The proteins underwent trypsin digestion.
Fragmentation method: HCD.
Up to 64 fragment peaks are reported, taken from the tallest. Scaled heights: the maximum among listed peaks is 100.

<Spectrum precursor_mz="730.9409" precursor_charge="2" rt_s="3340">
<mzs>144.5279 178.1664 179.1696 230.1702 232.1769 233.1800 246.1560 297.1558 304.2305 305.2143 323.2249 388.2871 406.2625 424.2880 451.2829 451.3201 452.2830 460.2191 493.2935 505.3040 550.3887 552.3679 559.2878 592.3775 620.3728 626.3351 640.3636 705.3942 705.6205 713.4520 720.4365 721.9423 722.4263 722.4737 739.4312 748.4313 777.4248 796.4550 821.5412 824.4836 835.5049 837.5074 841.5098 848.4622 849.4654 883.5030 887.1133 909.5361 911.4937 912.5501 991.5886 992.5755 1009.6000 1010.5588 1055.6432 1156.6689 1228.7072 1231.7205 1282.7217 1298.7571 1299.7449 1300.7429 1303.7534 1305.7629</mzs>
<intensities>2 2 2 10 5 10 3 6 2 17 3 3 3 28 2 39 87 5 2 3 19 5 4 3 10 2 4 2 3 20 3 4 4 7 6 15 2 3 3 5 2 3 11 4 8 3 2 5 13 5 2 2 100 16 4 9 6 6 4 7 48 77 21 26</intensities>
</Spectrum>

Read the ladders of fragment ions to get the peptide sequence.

The precursor is at m/z 730.9409, its charge is 2+, and its neutral mass is 1459.867 Da.

y-ion ladder, read starting at the C-terminus, from H2O plus a proton (19.018):
y1 451.3201: +432.3023 = K(+304.21)
y2 550.3887: +99.0686 = V
y3 713.4520: +163.0633 = Y
y4 841.5098: +128.0578 = Q
y5 912.5501: +71.0403 = A
y6 1009.6000: +97.0499 = P
From: last y ion; to: whole peptide (MH+); difference: 451.27 = F with the terminal +304.21

b series | from N-terminus | start H+ (1.007):
b1 452.2830: +451.2757 = F with the terminal +304.21
b3 620.3728: +168.0898 = a gap that may be A + P (this step gives no order)
b4 748.4313: +128.0585 = Q
b5 911.4937: +163.0624 = Y
b6 1010.5588: +99.0651 = V
From the final b ion to the full peptide (MH+, water subtracted): 432.31 = K(+304.21)

The peptide assignment is (tmtpro)-FPAQYVK(tmtpro), for which the calculated mass is 1459.868 Da.

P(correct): 0.99
Identified fragments: 297.1558 is internal PAQ, 305.2143 is whole tag, 424.2880 is a1, 451.3201 is y1, 452.2830 is b1, 460.2191 is internal PAQY, 505.3040 is y6²⁺, 550.3887 is y2, 559.2878 is internal PAQYV, 592.3775 is a3, 620.3728 is b3, 713.4520 is y3, 720.4365 is a4, 721.9423 is precursor-H2O²⁺, 722.4263 is precursor-NH3²⁺, 748.4313 is b4, 824.4836 is y4-NH3, 841.5098 is y4, 883.5030 is a5, 911.4937 is b5, 912.5501 is y5, 992.5755 is y6-NH3, 1009.6000 is y6, 1010.5588 is b6